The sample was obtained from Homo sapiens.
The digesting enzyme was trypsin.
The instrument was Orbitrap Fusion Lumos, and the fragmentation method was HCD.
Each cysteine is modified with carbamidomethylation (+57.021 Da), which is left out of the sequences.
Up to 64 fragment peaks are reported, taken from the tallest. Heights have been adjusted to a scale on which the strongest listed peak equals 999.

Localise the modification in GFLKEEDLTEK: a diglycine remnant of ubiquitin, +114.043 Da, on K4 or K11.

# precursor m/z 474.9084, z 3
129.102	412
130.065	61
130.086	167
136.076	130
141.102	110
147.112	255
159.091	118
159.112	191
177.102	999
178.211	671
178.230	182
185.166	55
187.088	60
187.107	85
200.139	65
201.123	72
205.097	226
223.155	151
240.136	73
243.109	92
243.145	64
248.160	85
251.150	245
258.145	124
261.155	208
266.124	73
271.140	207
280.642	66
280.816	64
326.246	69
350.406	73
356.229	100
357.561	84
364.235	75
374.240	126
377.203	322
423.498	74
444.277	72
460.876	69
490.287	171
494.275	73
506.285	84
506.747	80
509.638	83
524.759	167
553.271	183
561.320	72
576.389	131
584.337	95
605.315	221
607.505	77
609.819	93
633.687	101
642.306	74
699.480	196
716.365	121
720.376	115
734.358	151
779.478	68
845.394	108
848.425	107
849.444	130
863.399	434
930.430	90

K4 is the modified position, so the peptide reads GFLK(gg)EEDLTEK. The fragment evidence, y1 at 147.112, y3 at 377.203 and y7 at 863.399, agrees with K4 but not with K11.

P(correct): 99%
Labelled peaks: 129.102 is y1-H2O; 130.086 is y1-NH3; 147.112 is y1; 177.102 is a2; 187.088 is b2-H2O; 205.097 is b2; 258.145 is y2-H2O; 377.203 is y3; 490.287 is y4; 553.271 is y8 2+; 605.315 is y5; 609.819 is y9 2+; 734.358 is y6; 845.394 is y7-H2O; 863.399 is y7